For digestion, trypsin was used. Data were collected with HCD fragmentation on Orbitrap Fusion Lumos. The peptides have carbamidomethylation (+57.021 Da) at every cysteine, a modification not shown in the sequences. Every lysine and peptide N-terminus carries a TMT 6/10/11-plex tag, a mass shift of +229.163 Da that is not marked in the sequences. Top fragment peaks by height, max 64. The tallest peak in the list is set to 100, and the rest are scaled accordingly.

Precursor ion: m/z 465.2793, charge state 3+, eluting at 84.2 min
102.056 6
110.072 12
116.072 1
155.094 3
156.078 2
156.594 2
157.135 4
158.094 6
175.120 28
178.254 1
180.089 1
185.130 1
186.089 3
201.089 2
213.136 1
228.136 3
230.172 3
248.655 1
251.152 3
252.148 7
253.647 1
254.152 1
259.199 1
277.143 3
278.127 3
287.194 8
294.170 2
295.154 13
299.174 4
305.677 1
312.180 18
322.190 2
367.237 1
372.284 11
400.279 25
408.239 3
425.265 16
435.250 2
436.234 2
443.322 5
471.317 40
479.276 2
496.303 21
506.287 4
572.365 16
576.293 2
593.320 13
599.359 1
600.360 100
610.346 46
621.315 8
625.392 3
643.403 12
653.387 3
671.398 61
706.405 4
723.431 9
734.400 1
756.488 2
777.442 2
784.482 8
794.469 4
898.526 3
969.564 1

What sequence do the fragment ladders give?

Taking the precursor at m/z 465.2793 with its charge of 3+, we get a neutral mass of 1392.816 Da.

Beginning at water plus a proton (19.018), read the y ions from the C-terminus:
y1 175.120: +156.102 = R
y2 312.180: +137.060 = H
y3 425.265: +113.085 = L/I
y4 496.303: +71.038 = A
y5 610.346: +114.043 = N
y6 723.431: +113.085 = L/I
y7 794.469: +71.038 = A
From the final y ion to the full peptide (MH+): 599.35 = an open gap

b series read N-terminus first; origin at a proton (1.007):
b1 287.194: +286.187 = G with the terminal +229.16
b2 400.279: +113.085 = L/I
b3 471.317: +71.038 = A
b4 600.360: +129.043 = E
b5 671.398: +71.038 = A
b6 784.482: +113.084 = L/I
b7 898.526: +114.044 = N
b8 969.564: +71.038 = A
(MH+ - H2O) less the final b ion: 406.25 = an open gap

The peptide GIAEALNAIHR is the match, with a theoretical mass of 1392.804 Da. The ladders do not distinguish L from I.

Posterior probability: 99%
Identified fragments: 175.120 y1, 312.180 y2, 156.594 y2++, 425.265 y3, 213.136 y3++, 496.303 y4, 248.655 y4++, 610.346 y5, 305.677 y5++, 723.431 y6, 794.469 y7, 287.194 b1, 400.279 b2, 471.317 b3, 600.360 b4, 671.398 b5, 784.482 b6, 898.526 b7, 969.564 b8, 158.094 y1-NH3, 294.170 y2-H2O, 295.154 y2-NH3, 408.239 y3-NH3, 479.276 y4-NH3, 593.320 y5-NH3, 706.405 y6-NH3, 777.442 y7-NH3, 653.387 b5-H2O, 259.199 a1, 372.284 a2, 443.322 a3, 572.365 a4, 643.403 a5, 756.488 a6, 157.135 internal IA-CO, 185.130 internal IA, 186.089 internal NA, 201.089 internal AE, 228.136 internal LN, 251.152 internal IH, 299.174 internal ALN, 322.190 internal AIH, 436.234 internal NAIH, 102.056 E immonium, 110.072 H immonium, 230.172 intact tag